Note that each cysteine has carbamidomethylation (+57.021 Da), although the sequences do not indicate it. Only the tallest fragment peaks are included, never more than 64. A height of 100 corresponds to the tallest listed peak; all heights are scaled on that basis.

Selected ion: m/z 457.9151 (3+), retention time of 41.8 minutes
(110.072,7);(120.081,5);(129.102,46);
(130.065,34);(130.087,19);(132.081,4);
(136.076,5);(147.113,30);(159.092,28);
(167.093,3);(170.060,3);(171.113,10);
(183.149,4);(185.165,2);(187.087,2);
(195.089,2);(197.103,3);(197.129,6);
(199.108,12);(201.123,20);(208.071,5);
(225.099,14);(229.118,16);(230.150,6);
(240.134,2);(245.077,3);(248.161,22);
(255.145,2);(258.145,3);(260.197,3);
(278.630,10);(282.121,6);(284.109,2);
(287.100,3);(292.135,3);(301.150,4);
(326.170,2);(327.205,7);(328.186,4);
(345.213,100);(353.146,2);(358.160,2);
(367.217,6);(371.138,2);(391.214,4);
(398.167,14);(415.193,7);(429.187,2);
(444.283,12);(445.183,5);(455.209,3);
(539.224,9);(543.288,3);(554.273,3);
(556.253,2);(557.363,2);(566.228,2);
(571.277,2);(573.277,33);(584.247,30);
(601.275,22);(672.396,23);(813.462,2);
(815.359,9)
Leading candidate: KGDNWVDIVPTK, 0.99
Modifications: none
Formula: C62H98N16O19
Calculated mass: 1370.7194 Da
Mass error: +3.0 ppm
Explained intensity: 74%
Cleavages seen: 9 of 11
Source protein: Flagellar filament outer layer protein FlaA (TPE_2527, S6A958)
Position in protein: 62-73
Neutral mass: 1370.723 Da
Order not shown by the fragments: K1-D3
Matched peaks:
345.21  y3
129.10  y1-H2O
573.28  a5
584.25  b5-NH3
147.11  y1
159.09  imm(W)
672.40  y6
601.28  b5
248.16  y2
201.12  internal-DI-CO
130.09  y1-NH3
229.12  internal-DI
398.17  b4-NH3
444.28  y4
199.11  internal-PT
171.11  internal-PT-CO
815.36  b7
415.19  b4
327.21  y3-H2O
230.15  y2-H2O
197.13  internal-VP
328.19  y3-NH3
301.15  b3
287.10  internal-GDN
554.27  b10-NH3^2
292.14  b5-H2O^2
557.36  y5

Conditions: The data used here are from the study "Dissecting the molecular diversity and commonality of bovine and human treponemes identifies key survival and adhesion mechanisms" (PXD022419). The sample: organism: Treponema pedis; material: cell pellet. Protease: trypsin. Which instrument? Q Exactive.